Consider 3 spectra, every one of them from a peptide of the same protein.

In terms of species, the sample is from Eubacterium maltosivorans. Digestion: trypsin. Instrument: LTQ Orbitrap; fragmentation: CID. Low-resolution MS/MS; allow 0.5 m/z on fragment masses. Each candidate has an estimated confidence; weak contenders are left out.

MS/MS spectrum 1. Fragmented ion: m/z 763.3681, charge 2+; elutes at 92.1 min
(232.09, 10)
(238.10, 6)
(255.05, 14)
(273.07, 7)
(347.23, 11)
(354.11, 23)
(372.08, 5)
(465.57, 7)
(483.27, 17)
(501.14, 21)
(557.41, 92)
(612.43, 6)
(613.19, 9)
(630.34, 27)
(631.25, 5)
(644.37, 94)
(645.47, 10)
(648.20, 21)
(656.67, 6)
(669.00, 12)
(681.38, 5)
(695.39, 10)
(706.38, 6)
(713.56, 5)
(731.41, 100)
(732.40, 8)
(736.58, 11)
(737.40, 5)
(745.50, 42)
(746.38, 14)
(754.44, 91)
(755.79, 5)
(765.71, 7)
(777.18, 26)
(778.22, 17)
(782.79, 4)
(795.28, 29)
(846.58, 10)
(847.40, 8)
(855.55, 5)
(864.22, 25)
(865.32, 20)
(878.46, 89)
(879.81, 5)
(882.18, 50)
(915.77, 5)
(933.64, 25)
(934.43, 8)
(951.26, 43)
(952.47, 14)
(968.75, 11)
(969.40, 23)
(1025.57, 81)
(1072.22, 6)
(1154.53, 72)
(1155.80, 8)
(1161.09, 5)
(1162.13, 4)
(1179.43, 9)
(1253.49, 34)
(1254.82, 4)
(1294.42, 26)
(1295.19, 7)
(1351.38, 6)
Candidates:
1. NGTVEFFSSPIDGR [99%]
Assignments:
y2	232.09
b3-H2O	255.05
b3	273.07
y3	347.23
b4-H2O	354.11
b4	372.08
b5-H2O	483.27
b5	501.14
y5	557.41
b6-H2O	630.34
y6	644.37
y6 M+1	645.47
b6	648.20
y12-H2O²⁺	669.00
y13²⁺	706.38
y7	731.41
y7 M+1	732.40
p-H2O²⁺	754.44
b7-H2O	777.18
b7-H2O M+1	778.22
b7	795.28
b8-H2O	864.22
y8	878.46
b8	882.18
b9-H2O	951.26
b9	969.40
y9	1025.57
y10	1154.53
b11	1179.43
y11	1253.49
b12	1294.42

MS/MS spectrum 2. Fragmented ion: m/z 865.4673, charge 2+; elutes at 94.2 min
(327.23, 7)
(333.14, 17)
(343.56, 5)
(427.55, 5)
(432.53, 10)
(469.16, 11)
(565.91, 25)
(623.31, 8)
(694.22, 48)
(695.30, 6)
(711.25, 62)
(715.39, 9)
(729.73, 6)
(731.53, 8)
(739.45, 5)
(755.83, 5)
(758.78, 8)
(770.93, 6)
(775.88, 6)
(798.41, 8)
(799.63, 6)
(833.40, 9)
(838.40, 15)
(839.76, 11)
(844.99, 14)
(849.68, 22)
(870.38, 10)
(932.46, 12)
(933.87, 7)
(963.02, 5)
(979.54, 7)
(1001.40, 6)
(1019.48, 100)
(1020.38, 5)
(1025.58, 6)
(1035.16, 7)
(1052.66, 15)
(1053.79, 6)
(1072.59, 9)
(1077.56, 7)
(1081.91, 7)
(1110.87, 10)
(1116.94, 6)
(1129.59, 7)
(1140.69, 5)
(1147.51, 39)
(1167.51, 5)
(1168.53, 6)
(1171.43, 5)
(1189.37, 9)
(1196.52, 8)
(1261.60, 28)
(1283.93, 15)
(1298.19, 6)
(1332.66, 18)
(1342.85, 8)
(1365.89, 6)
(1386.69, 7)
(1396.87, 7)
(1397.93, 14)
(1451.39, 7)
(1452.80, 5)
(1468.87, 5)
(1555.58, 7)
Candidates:
1. AAALAANQPFTEIVASR [99%]
Assignments:
b4	327.23
y3	333.14
b6	469.16
b8-NH3	694.22
b8-NH3 M+1	695.30
b8	711.25
y14²⁺	758.78
y9-H2O	1001.40
y9	1019.48
y9 M+1	1020.38
y10-H2O	1129.59
y10	1147.51
b12-H2O	1167.51
b12-NH3	1168.53
y11	1261.60
y12	1332.66
y13-NH3	1386.69
b14	1397.93
b15	1468.87
b16	1555.58

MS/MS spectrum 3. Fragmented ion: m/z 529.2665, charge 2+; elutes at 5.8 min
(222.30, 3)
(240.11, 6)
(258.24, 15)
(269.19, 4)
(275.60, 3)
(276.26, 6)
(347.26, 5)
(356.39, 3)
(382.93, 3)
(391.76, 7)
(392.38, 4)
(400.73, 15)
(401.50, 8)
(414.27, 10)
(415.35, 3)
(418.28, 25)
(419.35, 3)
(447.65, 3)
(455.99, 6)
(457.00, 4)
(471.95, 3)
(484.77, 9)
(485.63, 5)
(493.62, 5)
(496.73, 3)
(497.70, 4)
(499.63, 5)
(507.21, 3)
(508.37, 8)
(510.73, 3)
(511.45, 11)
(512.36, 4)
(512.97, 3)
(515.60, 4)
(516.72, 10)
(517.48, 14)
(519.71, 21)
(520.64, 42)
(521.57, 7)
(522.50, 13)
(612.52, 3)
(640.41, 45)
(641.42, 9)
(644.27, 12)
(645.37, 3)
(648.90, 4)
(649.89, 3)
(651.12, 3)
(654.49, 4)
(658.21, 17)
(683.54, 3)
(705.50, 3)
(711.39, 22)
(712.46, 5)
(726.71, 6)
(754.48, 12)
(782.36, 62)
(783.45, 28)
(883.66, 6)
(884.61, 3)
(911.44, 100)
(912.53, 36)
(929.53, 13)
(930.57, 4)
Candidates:
1. AGERPEAAEK [99%]
Assignments:
b3-H2O	240.11
b3 or y2-H2O	258.24
y2	276.26
y3	347.26
y7²⁺	400.73
b4	414.27
b4 M+1	415.35
y4	418.28
y4 M+1	419.35
y9-H2O²⁺	484.77
b5	511.45
b5 M+1	512.36
p-H2O²⁺	520.64
b6	640.41
b6 M+1	641.42
y6	644.27
y6 M+1	645.37
b7	711.39
b7 M+1	712.46
a8	754.48
b8	782.36
b9	911.44
b9 M+1	912.53
y8	929.53
y8 M+1	930.57

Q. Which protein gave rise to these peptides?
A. PTS glucose transporter subunit IIA (CPZ25_020425, A0A4P9CF28).

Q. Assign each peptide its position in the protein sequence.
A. AAALAANQPFTEIVASR (134-150), AGERPEAAEK (581-590), NGTVEFFSSPIDGR (591-604).

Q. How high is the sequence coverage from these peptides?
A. Residue count: 41 covered of 743 total (6%).